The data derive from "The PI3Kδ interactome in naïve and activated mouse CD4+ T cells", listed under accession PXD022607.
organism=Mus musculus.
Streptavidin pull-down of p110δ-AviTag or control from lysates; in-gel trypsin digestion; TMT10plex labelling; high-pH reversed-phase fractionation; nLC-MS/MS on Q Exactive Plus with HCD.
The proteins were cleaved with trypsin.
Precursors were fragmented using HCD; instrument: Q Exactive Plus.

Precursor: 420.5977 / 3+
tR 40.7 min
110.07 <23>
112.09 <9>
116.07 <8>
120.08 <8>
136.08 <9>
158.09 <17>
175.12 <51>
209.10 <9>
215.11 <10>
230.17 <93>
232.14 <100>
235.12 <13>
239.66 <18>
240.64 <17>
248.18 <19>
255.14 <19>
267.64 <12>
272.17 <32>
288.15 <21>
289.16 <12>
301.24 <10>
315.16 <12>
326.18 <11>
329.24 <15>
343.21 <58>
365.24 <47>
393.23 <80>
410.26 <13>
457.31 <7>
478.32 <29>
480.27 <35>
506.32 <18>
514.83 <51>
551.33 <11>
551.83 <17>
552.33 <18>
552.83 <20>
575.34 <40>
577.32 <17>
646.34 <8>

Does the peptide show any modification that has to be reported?
Yes, record a TMT 6/10/11-plex tag on the N-terminus and a TMT 6/10/11-plex tag on K4.

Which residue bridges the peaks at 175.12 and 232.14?
Between the peaks lies a gap of 57.02, matching glycine (G), for which the residue mass is 57.02.

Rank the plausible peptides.
[TMT6plex]-VLNK[TMT6plex]DGR, fairly confident

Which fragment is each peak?
175.12 → y1+
232.14 → y2+
329.24 → b1+
457.31 → b4++
514.83 → b5++
158.09 → y1-NH3+
215.11 → y2-NH3+
506.32 → b5-NH3++
301.24 → a1+
112.09 → R-NH3 immonium
230.17 → whole tag

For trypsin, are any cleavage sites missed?
Cleavage did not occur after K4; the total is 1.

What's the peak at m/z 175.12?
The ion y1+ gives the peak at m/z 175.12; it corresponds to the last residue (R), charge 1+.

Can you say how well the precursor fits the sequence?
Error in ppm: -4.0 (calculated m/z 420.5994).

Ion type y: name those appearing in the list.
y1 and y2.